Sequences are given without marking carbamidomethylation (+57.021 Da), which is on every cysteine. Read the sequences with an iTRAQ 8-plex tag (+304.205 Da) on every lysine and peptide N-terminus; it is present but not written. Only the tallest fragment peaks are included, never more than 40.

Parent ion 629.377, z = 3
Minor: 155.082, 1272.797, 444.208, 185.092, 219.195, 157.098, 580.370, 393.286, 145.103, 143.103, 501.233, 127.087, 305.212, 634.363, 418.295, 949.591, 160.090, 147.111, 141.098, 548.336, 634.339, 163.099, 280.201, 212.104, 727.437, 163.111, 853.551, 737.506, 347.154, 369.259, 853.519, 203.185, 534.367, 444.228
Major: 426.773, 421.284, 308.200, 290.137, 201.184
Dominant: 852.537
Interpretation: KDPPLLLGPGPSS
Assignment confidence: 0.99
Runners-up: n/a
Modified residues: only the fixed ones
Formula: C72[13C]14H144N20[15N]2O24
Matched intensity: 59%
Backbone bonds with an ion: 9 of 12
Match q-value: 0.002
From protein: Armadillo/beta-catenin-like repeat family protein, expressed (LOC_Os03g60780, Q852A6)
Residues: 367-379
Organism: Oryza sativa
Order not fixed by the main ion series: P4-L5, P11-S13
Annotation: [(290.137, "y3"), (347.154, "y4"), (444.208, "y5"), (501.233, "y6"), (737.506, "b1"), (369.259, "b1++"), (852.537, "b2"), (426.773, "b2++"), (949.591, "b3"), (580.370, "b5++"), (1272.797, "b6"), (127.087, "internal GP-CO"), (155.082, "internal GP"), (157.098, "internal PS-CO"), (185.092, "internal PS"), (212.104, "internal GPG"), (534.367, "internal PPLLL"), (305.212, "intact tag")]

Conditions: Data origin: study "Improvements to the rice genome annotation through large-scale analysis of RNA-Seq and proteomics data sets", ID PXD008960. Sample: Oryza sativa. The digestion used trypsin.